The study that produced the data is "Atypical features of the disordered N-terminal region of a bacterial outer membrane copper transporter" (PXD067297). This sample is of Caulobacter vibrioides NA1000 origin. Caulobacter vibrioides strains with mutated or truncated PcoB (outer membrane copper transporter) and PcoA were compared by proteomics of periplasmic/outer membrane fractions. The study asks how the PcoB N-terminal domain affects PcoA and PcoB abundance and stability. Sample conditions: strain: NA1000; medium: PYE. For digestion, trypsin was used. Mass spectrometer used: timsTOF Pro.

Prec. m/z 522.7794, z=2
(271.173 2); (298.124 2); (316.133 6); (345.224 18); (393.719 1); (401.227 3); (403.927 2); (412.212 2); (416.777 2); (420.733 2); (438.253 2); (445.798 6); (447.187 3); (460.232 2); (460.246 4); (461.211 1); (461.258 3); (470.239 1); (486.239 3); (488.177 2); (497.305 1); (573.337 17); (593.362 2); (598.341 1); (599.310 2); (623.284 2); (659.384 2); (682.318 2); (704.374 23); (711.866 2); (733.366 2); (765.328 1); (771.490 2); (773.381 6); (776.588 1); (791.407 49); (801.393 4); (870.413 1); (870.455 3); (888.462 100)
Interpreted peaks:
345.22 → y(3)
460.25 → y(4)
573.34 → y(5)
704.37 → y(6)
791.41 → y(7)
888.46 → y(8)
870.46 → b(9)
271.17 → y(2)-NH3
682.32 → b(7)-H2O
298.12 → internal-PSM-H2O
316.13 → internal-PSM
Call: GVPSMIDGIR - 0.99
Modified residues: none
Elemental formula: C44H77N13O14S
Theoretical neutral mass: 1043.5434 Da
Error: +0.8 ppm
Matched intensity: 78%
Backbone bonds with an ion: 7 of 9
Protein: Uncharacterized protein (CCNA_01801, A0A0H3CAC3)
Taxon: Caulobacter vibrioides
Precursor neutral mass: 1043.544 Da